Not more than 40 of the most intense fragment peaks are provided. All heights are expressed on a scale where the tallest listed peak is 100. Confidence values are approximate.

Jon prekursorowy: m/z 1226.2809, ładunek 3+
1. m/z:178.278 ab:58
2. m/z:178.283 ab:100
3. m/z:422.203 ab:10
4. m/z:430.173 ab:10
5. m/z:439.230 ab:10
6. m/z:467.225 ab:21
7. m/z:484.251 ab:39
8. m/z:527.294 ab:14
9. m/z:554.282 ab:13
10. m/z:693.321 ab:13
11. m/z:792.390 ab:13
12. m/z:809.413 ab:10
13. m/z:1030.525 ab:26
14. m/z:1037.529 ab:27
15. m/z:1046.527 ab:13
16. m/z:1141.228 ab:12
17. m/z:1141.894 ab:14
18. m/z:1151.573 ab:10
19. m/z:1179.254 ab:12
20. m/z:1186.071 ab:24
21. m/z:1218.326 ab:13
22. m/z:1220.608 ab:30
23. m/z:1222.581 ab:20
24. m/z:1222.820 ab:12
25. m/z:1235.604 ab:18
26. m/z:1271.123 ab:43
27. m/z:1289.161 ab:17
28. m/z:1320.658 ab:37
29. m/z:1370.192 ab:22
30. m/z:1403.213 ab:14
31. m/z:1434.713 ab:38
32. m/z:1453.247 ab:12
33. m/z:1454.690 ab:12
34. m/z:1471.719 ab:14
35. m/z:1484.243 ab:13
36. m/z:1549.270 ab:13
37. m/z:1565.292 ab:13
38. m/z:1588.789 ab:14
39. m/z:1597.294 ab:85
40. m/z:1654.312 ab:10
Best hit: AALNNPEVEVVAVNDLTDANM(ox)LAHLLQYDSVHGK
Estimated confidence: probable, 90%
Not ruled out: none found
Precursor error: +0.2 ppm
Cleavages seen: 13 of 33
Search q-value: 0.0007
Observed mass: 3675.821 Da
Ions assigned:
y29 2+ 1597.29
y23 2+ 1271.12
b5 484.25
y26 2+ 1434.71
y24 2+ 1320.66
precursor-NH3 3+ 1220.61
b10 1037.53
y21 2+ 1186.07
y25 2+ 1370.19
y8 2+ 467.23
y22 2+ 1235.60
y29-NH3 2+ 1588.79
y5 527.29
b8-NH3 792.39
y27 2+ 1484.24
internal-PEVEV 554.28
b7-NH3 693.32
y9 1046.53
y29-CH4SO 2+ 1565.29
y31 3+ 1141.23
b8 809.41
internal-LNNP 439.23
y30 2+ 1654.31

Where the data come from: Organism(s): Bacillus subtilis subsp. subtilis str. 168. Sample conditions: strain: 168; material: cells, soluble proteome; treatment: in-cell crosslinking with DSSO; extract: crosslinked peptides enriched by cation exchange and size exclusion chromatography. Cleavage enzyme: trypsin. Spectra from Orbitrap Fusion Lumos.